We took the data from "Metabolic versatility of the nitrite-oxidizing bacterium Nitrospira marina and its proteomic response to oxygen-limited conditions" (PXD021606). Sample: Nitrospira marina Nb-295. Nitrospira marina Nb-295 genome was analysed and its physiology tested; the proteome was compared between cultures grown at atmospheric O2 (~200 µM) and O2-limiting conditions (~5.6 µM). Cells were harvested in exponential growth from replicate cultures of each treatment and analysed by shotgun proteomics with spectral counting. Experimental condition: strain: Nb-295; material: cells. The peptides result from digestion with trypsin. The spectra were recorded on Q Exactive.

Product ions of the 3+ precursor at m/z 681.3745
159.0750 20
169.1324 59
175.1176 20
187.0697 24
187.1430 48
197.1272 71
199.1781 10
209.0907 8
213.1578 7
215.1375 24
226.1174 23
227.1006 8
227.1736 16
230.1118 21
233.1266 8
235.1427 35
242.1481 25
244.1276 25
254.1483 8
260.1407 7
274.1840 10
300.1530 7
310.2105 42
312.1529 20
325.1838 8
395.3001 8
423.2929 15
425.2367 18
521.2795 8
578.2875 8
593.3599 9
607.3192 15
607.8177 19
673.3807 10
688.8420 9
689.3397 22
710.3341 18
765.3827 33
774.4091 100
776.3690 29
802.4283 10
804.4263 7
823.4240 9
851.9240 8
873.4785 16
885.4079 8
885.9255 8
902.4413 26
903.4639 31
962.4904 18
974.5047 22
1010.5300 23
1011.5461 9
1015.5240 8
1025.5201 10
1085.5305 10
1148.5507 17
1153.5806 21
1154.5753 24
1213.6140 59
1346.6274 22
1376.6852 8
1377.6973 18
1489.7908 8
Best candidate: KDPVLIYPTLHYQNGGVK (strong, 90%)
PTMs: none; Monoisotopic mass: 2041.0997 Da; Precursor error: +1.0 ppm; Bonds covered: 6 of 17; Order not shown by the fragments: K1-D2, P3-I6, P8-T9, Y12-K18
Marked peaks: b2-H2O at 226.1174, b2-NH3 at 227.1006, b2 at 244.1276, y11++ at 607.3192, y11++ 13C at 607.8177, y12++ at 688.8420, y7 at 765.3827, y8-NH3 at 885.4079, y8 at 902.4413, y9 at 1015.5240, y11 at 1213.6140, y12 at 1376.6852